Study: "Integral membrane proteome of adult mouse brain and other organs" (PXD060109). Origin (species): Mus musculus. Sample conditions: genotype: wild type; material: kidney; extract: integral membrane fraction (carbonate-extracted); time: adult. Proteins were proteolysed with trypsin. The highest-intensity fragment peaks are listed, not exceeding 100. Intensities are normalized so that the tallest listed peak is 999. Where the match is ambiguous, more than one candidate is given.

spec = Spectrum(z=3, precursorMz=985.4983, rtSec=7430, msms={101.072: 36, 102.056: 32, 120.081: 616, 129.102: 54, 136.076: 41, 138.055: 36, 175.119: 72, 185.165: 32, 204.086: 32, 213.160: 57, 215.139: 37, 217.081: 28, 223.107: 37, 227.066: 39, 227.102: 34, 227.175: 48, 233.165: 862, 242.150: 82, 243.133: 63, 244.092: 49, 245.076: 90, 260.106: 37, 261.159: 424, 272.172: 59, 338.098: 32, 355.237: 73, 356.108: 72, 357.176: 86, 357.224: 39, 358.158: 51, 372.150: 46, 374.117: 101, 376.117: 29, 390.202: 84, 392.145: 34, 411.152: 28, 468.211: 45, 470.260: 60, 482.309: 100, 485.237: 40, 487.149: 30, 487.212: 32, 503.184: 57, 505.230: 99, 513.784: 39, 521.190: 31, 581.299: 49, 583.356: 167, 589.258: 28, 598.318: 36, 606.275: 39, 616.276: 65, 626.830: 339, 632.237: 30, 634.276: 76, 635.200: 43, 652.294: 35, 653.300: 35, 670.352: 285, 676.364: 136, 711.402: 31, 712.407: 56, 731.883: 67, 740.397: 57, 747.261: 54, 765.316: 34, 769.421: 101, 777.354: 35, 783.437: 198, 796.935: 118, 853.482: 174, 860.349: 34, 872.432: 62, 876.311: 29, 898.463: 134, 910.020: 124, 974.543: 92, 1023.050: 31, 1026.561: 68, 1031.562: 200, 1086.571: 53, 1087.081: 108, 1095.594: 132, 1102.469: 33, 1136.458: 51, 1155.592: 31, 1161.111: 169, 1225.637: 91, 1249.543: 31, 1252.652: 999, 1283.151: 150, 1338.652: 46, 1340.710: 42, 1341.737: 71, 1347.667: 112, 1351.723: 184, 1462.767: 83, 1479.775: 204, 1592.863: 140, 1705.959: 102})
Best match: FLEDEMQNEILIQVPEKDAETPLPR
ID confidence: 99%
Next best: none found
Mods: none
Molecular formula: C130H208N32O44S
Error: -0.4 ppm
Intensity explained: 82%
Bond coverage: 22 of 24
From protein: V-type proton ATPase 116 kDa subunit a 4 (Atp6v0a4, Q920R6)
Interpreted peaks: 101.072 (immonium Q), 102.056 (immonium E), 120.081 (immonium F), 175.119 (y1), 215.139 (LE-CO internal), 217.081 (ED-CO internal), 227.066 (ED-H2O internal), 227.102 (PE internal), 227.175 (IL internal), 233.165 (a2), 242.150 (IQ internal), 243.133 (LE internal), 244.092 (NE internal), 245.076 (ED internal), 260.106 (MQ internal), 261.159 (b2), 272.172 (y2), 355.237 (LIQ internal), 356.108 (EDE-H2O internal), 357.176 (NEI internal), 358.158 (LED internal), 372.150 (QNE internal), 374.117 (EDE internal), 376.117 (DEM internal), 390.202 (b3), 470.260 (NEIL internal), 482.309 (y4), 485.237 (QNEI internal), 505.230 (b4), 513.784 (y9²⁺), 583.356 (y5), 606.275 (a5), 626.830 (y11²⁺), 634.276 (b5), 676.364 (y12²⁺), 712.407 (y6), 731.883 (y13-NH3²⁺), 740.397 (y13²⁺), 765.316 (b6), 783.437 (y7), 796.935 (y14²⁺), 853.482 (y15²⁺), 898.463 (y8), 910.020 (y16²⁺), 974.543 (y17²⁺), 1023.050 (y18-NH3²⁺), 1026.561 (y9), 1031.562 (y18²⁺), 1087.081 (y19-NH3²⁺), 1095.594 (y19²⁺), 1136.458 (b9), 1155.592 (y10), 1161.111 (y20²⁺), 1225.637 (y21²⁺), 1249.543 (b10), 1252.652 (y11), 1283.151 (y22²⁺), 1338.652 (y23-H2O²⁺), 1347.667 (y23²⁺), 1351.723 (y12), 1462.767 (y13-NH3), 1479.775 (y13), 1592.863 (y14), 1705.959 (y15)